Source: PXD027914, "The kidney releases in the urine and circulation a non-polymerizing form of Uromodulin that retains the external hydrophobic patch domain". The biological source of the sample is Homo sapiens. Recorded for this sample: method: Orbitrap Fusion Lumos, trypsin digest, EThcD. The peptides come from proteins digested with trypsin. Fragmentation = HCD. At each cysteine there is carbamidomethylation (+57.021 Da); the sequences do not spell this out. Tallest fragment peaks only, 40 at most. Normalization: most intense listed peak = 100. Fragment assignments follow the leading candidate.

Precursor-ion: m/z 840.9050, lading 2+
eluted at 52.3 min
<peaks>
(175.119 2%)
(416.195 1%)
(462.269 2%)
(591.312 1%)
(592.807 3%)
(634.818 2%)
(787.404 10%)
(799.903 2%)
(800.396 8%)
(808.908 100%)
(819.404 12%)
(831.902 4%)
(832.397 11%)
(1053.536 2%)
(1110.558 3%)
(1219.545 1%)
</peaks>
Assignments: 175.119 y1 +R, 462.269 y4 +LSS, 591.312 y5 +E, 1219.545 b10, 1053.536 y9-NH3, 1110.558 y10-NH3, 808.908 p-CH4SO^2, 831.902 p-H2O^2, 832.397 p-NH3^2
Putative peptide: (+43.01)-VYTM(+15.99)GPPREELSSR - 0.40
Measured neutral mass: 1679.795 Da